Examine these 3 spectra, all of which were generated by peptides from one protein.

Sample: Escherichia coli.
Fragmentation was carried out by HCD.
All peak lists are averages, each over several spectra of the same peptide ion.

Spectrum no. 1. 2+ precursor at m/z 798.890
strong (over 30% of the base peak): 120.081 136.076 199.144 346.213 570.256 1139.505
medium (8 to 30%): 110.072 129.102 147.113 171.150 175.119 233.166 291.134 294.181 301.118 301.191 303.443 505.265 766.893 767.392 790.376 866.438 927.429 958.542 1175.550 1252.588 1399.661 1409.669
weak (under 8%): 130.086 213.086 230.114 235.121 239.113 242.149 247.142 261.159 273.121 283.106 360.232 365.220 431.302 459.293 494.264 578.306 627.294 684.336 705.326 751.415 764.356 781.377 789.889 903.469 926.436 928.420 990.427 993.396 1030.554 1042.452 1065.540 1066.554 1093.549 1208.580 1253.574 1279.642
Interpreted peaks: y1 +K = 147.113 | y2 +F = 294.181 | y3 +A = 365.220 | y4 +E = 494.264 | y11(2+) = 684.336 | b2 +TQ = 230.114 | b8 = 990.427 | y1-H2O = 129.102 | y1-NH3 = 130.086 | b2-NH3 = 213.086 | b8-CH4SO = 926.436 | precursor-CH4SO(2+) = 766.893 | precursor-H2O(2+) = 789.889 | precursor-NH3(2+) = 790.376 | immonium H = 110.072 | immonium F = 120.081 | precursor-CH4SO(2+) 13C = 767.392
Candidate peptides:
* TQTHM(ox)DFIIEAFK (prob. 99%)

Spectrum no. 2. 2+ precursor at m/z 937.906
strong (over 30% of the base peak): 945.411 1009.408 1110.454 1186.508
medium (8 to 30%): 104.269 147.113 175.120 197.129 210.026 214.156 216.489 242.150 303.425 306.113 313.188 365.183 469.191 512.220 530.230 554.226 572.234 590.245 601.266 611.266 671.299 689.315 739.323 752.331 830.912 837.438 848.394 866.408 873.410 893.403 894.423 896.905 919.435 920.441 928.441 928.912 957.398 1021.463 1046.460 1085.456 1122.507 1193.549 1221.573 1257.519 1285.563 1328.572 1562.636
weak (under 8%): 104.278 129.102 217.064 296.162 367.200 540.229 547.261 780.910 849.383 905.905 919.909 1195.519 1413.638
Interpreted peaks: y1 +R = 175.120 | y3 +M(ox)M(ox) = 469.191 | y4 +A = 540.229 | y5 +A = 611.266 | y6 +Q = 739.323 | y8 +SM = 957.398 | y9 +Q = 1085.456 | y10 +T = 1186.508 | y11 +V = 1285.563 | y13 +GA = 1413.638 | b7 = 590.245 | b8 +V = 689.315 | y5-CH4SO = 547.261 | y8-CH4SO = 893.403 | y9-CH4SO = 1021.463 | y10-CH4SO = 1122.507 | y11-CH4SO = 1221.573 | b7-H2O = 572.234 | b8-H2O = 671.299 | precursor-CH4SO(2+) = 905.905 | precursor-H2O(2+) = 928.912
Candidate peptides:
* TDSGTGAVTQSMQAAM(ox)M(ox)R (prob. 99%)

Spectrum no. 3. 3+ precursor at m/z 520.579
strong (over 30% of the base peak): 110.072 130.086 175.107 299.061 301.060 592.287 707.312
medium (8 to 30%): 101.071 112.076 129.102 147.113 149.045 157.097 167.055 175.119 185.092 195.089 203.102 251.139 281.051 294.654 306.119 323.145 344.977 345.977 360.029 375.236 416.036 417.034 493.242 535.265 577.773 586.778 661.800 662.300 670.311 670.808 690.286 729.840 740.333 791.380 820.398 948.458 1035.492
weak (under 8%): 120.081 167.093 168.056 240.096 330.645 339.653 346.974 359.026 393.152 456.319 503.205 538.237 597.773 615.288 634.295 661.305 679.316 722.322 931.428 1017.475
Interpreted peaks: y1 +R = 175.119 | y3 +TV = 375.236 | y4 +C(cam) = 535.265 | y5 +G = 592.287 | y6 +N(deam) = 707.312 | y7 +I = 820.398 | y8 +Q = 948.458 | y9 +S = 1035.492 | y10(2+) +H = 586.778 | y11(2+) +G = 615.288 | y12(2+) +Q = 679.316 | y13(2+) +T = 729.840 | b2 +TT = 203.102 | b7 = 740.333 | y6-NH3 = 690.286 | y8-NH3 = 931.428 | y9-H2O = 1017.475 | y10-H2O(2+) = 577.773 | y12-H2O(2+) = 670.311 | y12-NH3(2+) = 670.808 | b2-H2O = 185.092 | b7-H2O = 722.322 | a2 = 175.107 | int GH-CO = 167.093 | int GH = 195.089 | int QGH = 323.145 | immonium Q = 101.071 | immonium H = 110.072
Candidate peptides:
* TTQGHSQIN(deam)GC(cam)TVR (prob. 99%)

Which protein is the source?
Tryptophanase (tnaA, P0A853).

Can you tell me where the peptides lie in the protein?
TDSGTGAVTQSMQAAMMR (52-69), TTQGHSQINGCTVR (138-151), TQTHMDFIIEAFK (428-440).

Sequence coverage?
Sequence coverage: 45/471 residues, 10%.